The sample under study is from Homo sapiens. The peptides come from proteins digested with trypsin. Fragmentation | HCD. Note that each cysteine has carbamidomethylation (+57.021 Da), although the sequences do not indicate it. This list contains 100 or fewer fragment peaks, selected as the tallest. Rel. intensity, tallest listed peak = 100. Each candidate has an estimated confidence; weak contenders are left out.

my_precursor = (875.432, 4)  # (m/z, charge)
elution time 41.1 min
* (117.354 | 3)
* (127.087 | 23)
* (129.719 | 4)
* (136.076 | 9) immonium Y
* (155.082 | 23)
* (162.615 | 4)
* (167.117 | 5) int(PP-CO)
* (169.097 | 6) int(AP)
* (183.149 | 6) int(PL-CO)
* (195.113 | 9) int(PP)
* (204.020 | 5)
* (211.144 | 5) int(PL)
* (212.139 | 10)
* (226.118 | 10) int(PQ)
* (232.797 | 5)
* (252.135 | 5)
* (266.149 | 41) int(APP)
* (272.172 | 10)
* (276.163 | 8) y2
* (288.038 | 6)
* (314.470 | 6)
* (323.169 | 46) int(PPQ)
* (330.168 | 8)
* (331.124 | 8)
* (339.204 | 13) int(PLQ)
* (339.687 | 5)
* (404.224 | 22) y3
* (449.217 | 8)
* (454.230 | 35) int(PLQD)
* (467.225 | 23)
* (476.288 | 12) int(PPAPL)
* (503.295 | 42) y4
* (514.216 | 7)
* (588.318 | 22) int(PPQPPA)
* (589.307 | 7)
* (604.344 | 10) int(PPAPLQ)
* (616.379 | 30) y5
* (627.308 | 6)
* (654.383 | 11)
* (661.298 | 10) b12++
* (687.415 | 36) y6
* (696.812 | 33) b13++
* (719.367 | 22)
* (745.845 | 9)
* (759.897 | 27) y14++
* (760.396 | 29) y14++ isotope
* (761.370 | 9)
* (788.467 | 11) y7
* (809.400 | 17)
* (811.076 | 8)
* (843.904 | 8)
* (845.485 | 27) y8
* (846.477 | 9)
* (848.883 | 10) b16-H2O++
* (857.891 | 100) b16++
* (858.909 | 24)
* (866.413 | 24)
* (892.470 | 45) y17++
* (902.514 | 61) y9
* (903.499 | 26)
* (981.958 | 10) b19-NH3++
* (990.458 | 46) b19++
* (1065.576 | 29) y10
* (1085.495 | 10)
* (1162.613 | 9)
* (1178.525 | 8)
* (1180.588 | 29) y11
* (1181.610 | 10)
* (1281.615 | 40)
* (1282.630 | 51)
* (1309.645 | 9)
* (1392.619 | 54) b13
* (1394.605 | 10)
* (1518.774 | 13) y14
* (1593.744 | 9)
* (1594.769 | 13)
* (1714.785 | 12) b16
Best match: EDTGVHSQTHTQAPPQPPAPLQDYGGTAIVQTR selected as M+1
Reliability: 90%
PTMs: none; Matched intensity: 64%; Cleavages seen: 14 of 32; Protein: Protein PRR14L (PRR14L, Q5THK1); Residues: 1780-1812; Protein's organism: Homo sapiens; Order not fixed by the main ion series: E1-Q12, P14-Q16, P17-A19, P20-Q22, T32-R33